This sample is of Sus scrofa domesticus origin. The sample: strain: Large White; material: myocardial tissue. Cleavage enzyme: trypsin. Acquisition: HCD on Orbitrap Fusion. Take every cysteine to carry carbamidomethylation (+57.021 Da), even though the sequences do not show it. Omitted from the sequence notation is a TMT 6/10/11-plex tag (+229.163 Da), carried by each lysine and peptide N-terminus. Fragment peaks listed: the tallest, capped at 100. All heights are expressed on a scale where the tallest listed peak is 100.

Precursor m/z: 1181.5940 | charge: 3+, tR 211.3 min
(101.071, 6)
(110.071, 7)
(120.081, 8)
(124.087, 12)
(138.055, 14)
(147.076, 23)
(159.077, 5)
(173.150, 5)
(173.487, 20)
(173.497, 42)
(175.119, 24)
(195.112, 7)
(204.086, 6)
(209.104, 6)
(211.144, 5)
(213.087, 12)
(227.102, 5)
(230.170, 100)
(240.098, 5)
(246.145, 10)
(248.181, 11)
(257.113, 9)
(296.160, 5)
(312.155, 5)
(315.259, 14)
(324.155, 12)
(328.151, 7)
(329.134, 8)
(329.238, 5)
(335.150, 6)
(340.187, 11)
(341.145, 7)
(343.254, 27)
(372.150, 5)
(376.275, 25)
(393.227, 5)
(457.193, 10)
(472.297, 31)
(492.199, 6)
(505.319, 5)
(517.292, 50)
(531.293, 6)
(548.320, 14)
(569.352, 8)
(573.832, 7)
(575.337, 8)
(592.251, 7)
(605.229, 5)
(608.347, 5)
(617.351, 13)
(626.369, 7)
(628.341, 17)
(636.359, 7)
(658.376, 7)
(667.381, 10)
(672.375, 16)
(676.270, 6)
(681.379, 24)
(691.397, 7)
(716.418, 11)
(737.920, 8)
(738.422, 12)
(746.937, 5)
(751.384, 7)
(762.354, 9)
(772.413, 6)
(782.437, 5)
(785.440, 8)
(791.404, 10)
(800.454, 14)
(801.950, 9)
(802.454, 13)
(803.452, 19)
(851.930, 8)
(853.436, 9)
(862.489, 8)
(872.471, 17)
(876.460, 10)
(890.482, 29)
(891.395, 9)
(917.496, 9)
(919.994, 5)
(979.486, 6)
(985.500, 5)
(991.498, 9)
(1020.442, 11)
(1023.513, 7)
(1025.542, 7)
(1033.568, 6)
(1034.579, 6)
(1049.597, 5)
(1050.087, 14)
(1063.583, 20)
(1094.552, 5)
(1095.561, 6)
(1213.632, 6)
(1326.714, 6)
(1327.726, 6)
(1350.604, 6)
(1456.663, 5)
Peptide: IEPFSSPPELPDVMKPQDSGSSANEQAVQ
Estimated confidence: good, 90%
Modifications: only the fixed ones; Chemical formula: C148[13C]8H246N36[15N]2O53S; Cleavages seen: 11 of 28; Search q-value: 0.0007; Precursor neutral mass: 3541.760 Da; Order not fixed by the main ion series: P7-E9, P11-K15, P16-A27
Peak annotations: 147.08 y_1, 246.15 y_2, 343.25 b_1, 472.30 b_2, 569.35 b_3, 716.42 b_4, 803.45 b_5, 890.48 b_6, 1213.63 b_9, 1326.71 b_10, 1063.58 b_15^2+, 785.44 b_5-H2O, 872.47 b_6-H2O, 315.26 a_1, 862.49 a_6, 312.16 int. PDV, 324.16 int. PPE, 340.19 int. PEL, 341.15 int. PQD, 372.15 int. NEQ, 800.45 int. PDVMK, 101.07 immonium Q, 120.08 immonium F, 230.17 cleaved tag, 1327.73 b_10 iso1